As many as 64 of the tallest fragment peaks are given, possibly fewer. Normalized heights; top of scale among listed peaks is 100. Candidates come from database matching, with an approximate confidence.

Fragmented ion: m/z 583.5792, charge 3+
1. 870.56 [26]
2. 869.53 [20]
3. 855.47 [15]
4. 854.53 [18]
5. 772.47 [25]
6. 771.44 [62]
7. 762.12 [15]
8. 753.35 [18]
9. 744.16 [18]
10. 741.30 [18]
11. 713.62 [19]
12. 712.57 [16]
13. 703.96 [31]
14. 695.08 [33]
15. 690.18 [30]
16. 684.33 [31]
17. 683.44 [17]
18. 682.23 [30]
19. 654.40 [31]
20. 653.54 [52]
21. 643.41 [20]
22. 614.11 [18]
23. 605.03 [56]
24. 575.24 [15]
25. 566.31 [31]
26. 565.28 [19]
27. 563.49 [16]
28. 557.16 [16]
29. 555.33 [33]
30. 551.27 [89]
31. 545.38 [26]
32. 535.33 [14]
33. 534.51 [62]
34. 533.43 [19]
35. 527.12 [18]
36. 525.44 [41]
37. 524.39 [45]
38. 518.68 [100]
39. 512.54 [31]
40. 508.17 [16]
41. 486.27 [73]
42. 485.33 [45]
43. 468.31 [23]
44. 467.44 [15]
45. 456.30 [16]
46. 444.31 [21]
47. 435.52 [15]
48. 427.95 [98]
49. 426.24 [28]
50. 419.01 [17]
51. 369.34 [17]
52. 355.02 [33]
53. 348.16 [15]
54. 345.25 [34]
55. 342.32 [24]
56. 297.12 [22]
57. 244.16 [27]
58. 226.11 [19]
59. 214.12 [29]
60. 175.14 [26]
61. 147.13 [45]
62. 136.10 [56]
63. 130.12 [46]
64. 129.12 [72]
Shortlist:
1. RS[+79.9663]EAEEGEVRT[+79.9663]PTK - 90%
2. RS[+79.9663]EAEEGEVRTPT[+79.9663]K - 10%
Elemental formula: C64H111N21O32P2; Precursor error: -1.2 ppm; Species: Mus musculus; Measured neutral mass: 1747.716 Da; Stretches of unproven order: R1-S2, E3-A4, E5-V9, R10-T11, P12-T13
Identified fragments, taking the likeliest candidate:
ion	m/z
y1	147.13
y3	345.25
y5	682.23
y12 2+	713.62
b4	524.39
b9 2+	534.51
y4-H2O	508.17
y8-H3PO4	869.53
b2-H3PO4	226.11
b4-H3PO4	426.24
b5-H3PO4	555.33
b6-H3PO4	684.33
b7-H3PO4	741.30
b10-H3PO4 2+	563.49
a1 or y1-H2O	129.12
y8-H3PO4 2+ or b8-H3PO4 2+	435.52
prec-H3PO4 3+	551.27

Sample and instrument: Taxon: Mus musculus. What were the spectra measured on? Orbitrap Fusion Lumos. Fragment masses are of low resolution, good to about 0.5 m/z.